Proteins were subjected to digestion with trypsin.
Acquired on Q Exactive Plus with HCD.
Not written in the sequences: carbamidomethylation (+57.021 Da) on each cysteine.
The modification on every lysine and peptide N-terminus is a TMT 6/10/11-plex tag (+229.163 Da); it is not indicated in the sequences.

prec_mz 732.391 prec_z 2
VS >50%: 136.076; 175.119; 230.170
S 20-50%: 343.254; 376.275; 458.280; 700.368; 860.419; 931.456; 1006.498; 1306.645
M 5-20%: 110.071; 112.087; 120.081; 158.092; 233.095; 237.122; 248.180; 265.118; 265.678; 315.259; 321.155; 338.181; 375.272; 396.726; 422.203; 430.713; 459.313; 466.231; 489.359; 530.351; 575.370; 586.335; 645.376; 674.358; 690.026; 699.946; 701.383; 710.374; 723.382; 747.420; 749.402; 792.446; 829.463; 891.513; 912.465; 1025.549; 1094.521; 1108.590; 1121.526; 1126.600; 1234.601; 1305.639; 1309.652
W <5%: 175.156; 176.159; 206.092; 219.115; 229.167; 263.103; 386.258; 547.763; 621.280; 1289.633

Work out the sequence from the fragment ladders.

Charge 2+ and m/z 732.391 put the neutral mass of the precursor at 1462.767 Da.

The y-ion series, read from the C-terminus, with a start of 19.018 (water plus a proton):
y1 175.119: +156.101 = R
y2 338.181: +163.062 = Y
y 1006.498: +668.317 = a gap (residues unknown)
y 1121.526: +115.028 = D
Last y ion to whole peptide (MH+): 342.25 = L/I with the terminal +229.16

Take a proton (1.007) as the start and read the b series from the N-terminus:
b1 343.254: +342.247 = L/I with the terminal +229.16
b2 458.280: +115.026 = D
b3 586.335: +128.055 = Q
b4 749.402: +163.067 = Y
b5 912.465: +163.063 = Y
b6 1025.549: +113.084 = L/I
b7 1126.600: +101.051 = T
Spacing between the final b ion and MH+ minus water: 319.16 = a gap consistent with R + Y

The match is the peptide LDQYYLTYR. Its calculated mass is 1462.766 Da. These steps cannot tell L from I.

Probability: 99%
Interpreted peaks: 112.087 is imm. R-17, 136.076 is imm. Y, 158.092 is y1-17, 175.119 is y1, 230.170 is cleaved tag, 237.122 is int. TY-28, 265.118 is int. TY, 315.259 is a1, 321.155 is y2-17, 338.181 is y2, 343.254 is b1, 422.203 is y3-17, 458.280 is b2, 586.335 is b3, 723.382 is precursor-18^2, 749.402 is b4, 912.465 is b5, 1006.498 is y7, 1025.549 is b6, 1108.590 is b7-18, 1121.526 is y8, 1126.600 is b7